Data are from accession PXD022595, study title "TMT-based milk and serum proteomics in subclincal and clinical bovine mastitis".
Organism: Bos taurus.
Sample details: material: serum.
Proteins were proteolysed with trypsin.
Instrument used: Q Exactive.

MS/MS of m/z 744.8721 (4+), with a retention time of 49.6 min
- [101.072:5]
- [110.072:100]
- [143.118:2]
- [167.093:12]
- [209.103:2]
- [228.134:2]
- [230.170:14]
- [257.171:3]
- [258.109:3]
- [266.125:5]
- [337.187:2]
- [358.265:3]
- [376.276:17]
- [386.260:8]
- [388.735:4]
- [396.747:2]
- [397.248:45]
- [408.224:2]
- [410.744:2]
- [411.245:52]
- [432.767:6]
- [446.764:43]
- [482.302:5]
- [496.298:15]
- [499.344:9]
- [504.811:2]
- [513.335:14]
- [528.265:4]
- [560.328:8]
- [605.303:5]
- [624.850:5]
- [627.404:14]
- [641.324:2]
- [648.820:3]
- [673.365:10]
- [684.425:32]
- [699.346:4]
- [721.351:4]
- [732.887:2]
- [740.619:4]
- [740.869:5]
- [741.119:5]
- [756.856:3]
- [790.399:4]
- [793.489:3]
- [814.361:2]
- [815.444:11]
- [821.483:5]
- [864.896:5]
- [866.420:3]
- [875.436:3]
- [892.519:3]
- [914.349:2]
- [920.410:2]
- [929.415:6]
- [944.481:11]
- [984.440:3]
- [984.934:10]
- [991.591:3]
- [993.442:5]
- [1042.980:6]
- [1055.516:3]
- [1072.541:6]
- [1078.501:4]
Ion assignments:
- y1 +K(tmt), 376.276
- y2 +H, 513.335
- y2^2, 257.171
- y3 +C(cam), 673.365
- y3^2, 337.187
- y5 +AA, 815.444
- y5^2, 408.224
- y6 +E, 944.481
- y7 +Q, 1072.541
- y8^2 +H, 605.303
- y9^2 +S, 648.820
- y10^2 +T, 699.346
- y11^2 +D, 756.856
- y13^2 +TD, 864.896
- y14^2 +E, 929.415
- y15^2 +Q, 993.442
- y16^2 +V, 1042.980
- y17^2 +A, 1078.501
- b2 +(tmt)-GV, 386.260
- b3 +L, 499.344
- b4 +Q, 627.404
- b5 +G, 684.425
- b6 +H, 821.483
- b6^2, 411.245
- b7 +A, 892.519
- b7^2, 446.764
- b8 +V, 991.591
- b8^2, 496.298
- b9^2 +Q, 560.328
- b10^2 +E, 624.850
- b12^2 +TD, 732.887
- b13^2 +D, 790.399
- b18^3, 721.351
- y7-17, 1055.516
- y7-17^2, 528.265
- y14-18^2, 920.410
- y15-18^2, 984.440
- y15-17^2, 984.934
- b15-18^2, 875.436
- a2, 358.265
- a6, 793.489
- prec-17^4, 740.619
- internal-HA, 209.103
- internal-VQ, 228.134
- internal-QE, 258.109
- internal-HQ, 266.125
- imm(Q), 101.072
- imm(H), 110.072
- intact tag, 230.170
- prec-17^4 isotope, 740.869
- prec-17^4 2nd isotope, 741.119
Rank 1: (tmt)-GVLQGHAVQETDDTSHQEAAC(cam)HK(tmt)
ID confidence: 99%
Formula: C118[13C]8H200N36[15N]2O43S
Calculated monoisotopic mass: 2975.4561 Da
Explained intensity: 85%
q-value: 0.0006
Organism: Bos taurus
Precursor neutral mass: 2975.459 Da
Peptide ends: one end was not made by the enzyme